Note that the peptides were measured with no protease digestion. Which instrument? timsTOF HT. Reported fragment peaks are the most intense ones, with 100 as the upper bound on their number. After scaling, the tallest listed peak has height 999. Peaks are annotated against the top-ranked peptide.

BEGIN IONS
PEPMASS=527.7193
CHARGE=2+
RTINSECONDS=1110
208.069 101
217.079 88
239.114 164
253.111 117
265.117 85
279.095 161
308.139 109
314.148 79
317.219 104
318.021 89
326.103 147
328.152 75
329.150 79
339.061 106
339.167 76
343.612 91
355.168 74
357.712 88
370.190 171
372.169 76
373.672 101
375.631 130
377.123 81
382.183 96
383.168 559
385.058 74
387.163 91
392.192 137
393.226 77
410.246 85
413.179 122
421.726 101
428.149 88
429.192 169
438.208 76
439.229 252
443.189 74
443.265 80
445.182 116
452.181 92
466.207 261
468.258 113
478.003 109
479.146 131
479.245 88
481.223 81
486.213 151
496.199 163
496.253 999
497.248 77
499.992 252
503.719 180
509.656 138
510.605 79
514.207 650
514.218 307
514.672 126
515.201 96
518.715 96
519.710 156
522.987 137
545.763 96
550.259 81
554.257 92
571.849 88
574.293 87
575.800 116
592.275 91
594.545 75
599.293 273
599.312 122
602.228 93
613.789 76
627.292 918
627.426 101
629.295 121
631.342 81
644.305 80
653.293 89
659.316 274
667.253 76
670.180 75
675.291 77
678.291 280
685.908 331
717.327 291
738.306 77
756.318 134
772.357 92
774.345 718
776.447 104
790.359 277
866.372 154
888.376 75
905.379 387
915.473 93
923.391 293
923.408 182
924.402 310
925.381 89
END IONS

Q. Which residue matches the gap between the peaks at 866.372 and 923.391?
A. The step is 57.019; glycine (G) has residue mass 57.021 and matches it.

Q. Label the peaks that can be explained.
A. y3 +YDM at 428.149, y5 +HI at 678.291, y7 +ST at 866.372, y8 +G at 923.391, b5 at 514.207, b6 +I at 627.292, b6++ at 314.148, b7 +Y at 790.359, b8 +D at 905.379, b5-H2O at 496.199, a5 at 486.213, a6 at 599.293, prec-H2O++ at 518.715, int GSTH at 383.168, int STHI at 439.229, y8 13C at 924.402

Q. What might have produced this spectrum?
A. MGSTHIYDM
Confidence: very high, 99%
Competing matches: -

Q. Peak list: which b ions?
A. b5, b6, b7 and b8.